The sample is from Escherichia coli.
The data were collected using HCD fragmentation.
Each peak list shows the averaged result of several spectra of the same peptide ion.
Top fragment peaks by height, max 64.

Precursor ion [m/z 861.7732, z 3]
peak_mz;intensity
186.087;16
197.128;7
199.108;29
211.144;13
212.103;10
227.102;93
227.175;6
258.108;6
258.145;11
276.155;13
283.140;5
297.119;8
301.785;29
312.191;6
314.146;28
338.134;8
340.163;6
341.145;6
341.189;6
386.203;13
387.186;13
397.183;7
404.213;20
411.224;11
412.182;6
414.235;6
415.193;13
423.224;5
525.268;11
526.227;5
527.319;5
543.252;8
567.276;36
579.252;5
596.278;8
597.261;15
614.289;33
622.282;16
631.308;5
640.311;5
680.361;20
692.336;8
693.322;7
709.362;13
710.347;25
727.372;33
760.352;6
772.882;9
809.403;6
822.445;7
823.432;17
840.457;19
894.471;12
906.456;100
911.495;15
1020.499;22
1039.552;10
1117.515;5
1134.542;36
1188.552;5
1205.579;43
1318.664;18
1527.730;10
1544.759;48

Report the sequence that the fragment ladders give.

The uncharged mass of the precursor at m/z 861.7732 (3+) is 2582.298 Da.

y series, C-terminal end first, starting from the mass of water plus a proton (19.018):
y2 276.155: +257.137 = a gap that fits E + K, or R + T (order open)
y3 404.213: +128.058 = Q
y4 567.276: +163.063 = Y
y5 680.361: +113.085 = L/I
y6 809.403: +129.042 = E
y7 906.456: +97.053 = P
y8 1020.499: +114.043 = N
y9 1134.542: +114.043 = N
y10 1205.579: +71.037 = A
y11 1318.664: +113.085 = L/I
y13 1544.759: +226.095 = a gap that fits E + P (order open)
The last y ion falls 1038.55 short of MH+, which corresponds to a gap, left open

Reading from the N-terminal end, the b series starts at a proton (1.007):
b2 186.087: +185.080 = a gap that fits A + N, or G + Q (order open)
b3 314.146: +128.059 = Q
b4 415.193: +101.047 = T
b5 543.252: +128.059 = Q
b6 614.289: +71.037 = A
b7 727.372: +113.083 = L/I
b8 840.457: +113.085 = L/I
b9 911.495: +71.038 = A
b10 1039.552: +128.057 = Q

What the steps support is [gap 185.080]QTQALLAQ[gap 226.095]LANNPELYQ[gap 257.137]; they leave the rest open. L = Leu or Ile.

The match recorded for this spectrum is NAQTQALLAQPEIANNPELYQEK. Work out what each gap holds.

Gap 185.080 -> NA (185.080)
Gap 226.095 -> PE (226.095)
Gap 257.137 -> EK (257.138)
The whole peptide comes to 2582.298 Da, against 2582.298 measured.

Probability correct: 0.99
Fragment assignments: 186.087 [b2]; 199.108 [internal PE-28]; 212.103 [internal NP]; 227.102 [internal PE]; 227.175 [internal LL]; 258.108 [internal QE]; 258.145 [y2-18]; 276.155 [y2]; 297.119 [b3-17]; 314.146 [b3]; 341.145 [internal NPE]; 386.203 [y3-18]; 387.186 [y3-17]; 397.183 [b4-18]; 404.213 [y3]; 411.224 [internal PEIA]; 414.235 [internal TQAL]; 415.193 [b4]; 525.268 [internal PEIAN]; 526.227 [b5-17]; 543.252 [b5]; 567.276 [y4]; 596.278 [b6-18]; 597.261 [b6-17]; 614.289 [b6]; 631.308 [internal PELYQ]; 680.361 [y5]; 709.362 [b7-18]; 710.347 [b7-17]; 727.372 [b7]; 760.352 [internal PELYQE]; 772.882 [y13^2]; 809.403 [y6]; 822.445 [b8-18]; 823.432 [b8-17]; 840.457 [b8]; 894.471 [b9-17]; 906.456 [y7]; 911.495 [b9]; 1020.499 [y8]; 1039.552 [b10]; 1117.515 [y9-17]; 1134.542 [y9]; 1188.552 [y10-17]; 1205.579 [y10]; 1318.664 [y11]; 1527.730 [y13-17]; 1544.759 [y13]